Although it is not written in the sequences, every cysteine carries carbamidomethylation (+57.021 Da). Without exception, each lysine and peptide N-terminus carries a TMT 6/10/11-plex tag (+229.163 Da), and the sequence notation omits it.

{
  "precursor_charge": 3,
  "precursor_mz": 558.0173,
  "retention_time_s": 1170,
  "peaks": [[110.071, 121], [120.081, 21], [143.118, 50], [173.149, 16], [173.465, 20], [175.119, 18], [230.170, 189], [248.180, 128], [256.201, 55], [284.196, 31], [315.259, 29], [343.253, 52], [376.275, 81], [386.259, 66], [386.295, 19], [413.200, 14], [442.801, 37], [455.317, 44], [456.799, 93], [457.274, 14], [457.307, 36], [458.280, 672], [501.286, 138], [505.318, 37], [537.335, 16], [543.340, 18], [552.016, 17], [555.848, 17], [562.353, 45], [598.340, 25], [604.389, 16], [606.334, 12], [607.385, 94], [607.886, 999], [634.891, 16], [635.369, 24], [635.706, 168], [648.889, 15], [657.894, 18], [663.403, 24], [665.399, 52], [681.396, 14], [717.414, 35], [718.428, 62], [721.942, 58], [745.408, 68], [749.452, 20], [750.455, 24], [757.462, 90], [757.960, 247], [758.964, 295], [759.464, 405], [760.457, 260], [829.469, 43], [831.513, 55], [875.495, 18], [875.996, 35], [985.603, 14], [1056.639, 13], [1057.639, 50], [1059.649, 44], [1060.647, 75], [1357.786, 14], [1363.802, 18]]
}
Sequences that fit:
- LDPKPTWK	confident
Modifications: only the fixed ones
Calculated monoisotopic mass: 1671.0328 Da
Error: -1.6 ppm
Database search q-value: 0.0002
Organism: Chaetomium thermophilum
Order not shown by the fragments: P3-K4
Peak identities:
376.275 y1
562.353 y2
663.403 y3
760.457 y4
607.886 y6^2+
665.399 y7^2+
343.253 b1
458.280 b2
456.799 b4^2+
555.848 b6^2+
648.889 b7^2+
315.259 a1
552.016 precursor-18^3+
455.317 internal PK
230.170 intact tag

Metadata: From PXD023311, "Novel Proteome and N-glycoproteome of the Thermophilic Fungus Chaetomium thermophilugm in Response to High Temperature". The sample under study is from Thermochaetoides thermophila. The proteins had been digested by trypsin. Acquired on Q Exactive Plus with HCD.